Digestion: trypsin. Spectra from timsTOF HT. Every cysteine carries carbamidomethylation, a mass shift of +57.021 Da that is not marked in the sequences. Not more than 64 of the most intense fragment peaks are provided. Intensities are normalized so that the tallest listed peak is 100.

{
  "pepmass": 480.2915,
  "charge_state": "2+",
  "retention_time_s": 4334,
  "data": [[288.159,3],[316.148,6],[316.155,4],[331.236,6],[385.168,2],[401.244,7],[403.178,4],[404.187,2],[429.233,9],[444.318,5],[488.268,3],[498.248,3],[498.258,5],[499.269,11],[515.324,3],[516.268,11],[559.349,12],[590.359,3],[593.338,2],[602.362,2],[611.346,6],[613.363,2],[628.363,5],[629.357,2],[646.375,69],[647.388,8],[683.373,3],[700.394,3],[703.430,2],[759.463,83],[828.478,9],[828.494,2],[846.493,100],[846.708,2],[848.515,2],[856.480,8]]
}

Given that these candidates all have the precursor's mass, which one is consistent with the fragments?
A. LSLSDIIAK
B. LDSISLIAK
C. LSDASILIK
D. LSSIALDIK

Selected: A, LSLSDIIAK.

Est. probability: 0.99
Matched peaks: y3 at 331.236, b4 at 401.244, internal LSDI at 429.233, y4 at 444.318, b5-H2O at 498.258, b5 at 516.268, y5 at 559.349, b6-H2O at 611.346, y6-H2O at 628.363, b6 at 629.357, y6 at 646.375, y7 at 759.463, y8-H2O at 828.478, y8 at 846.493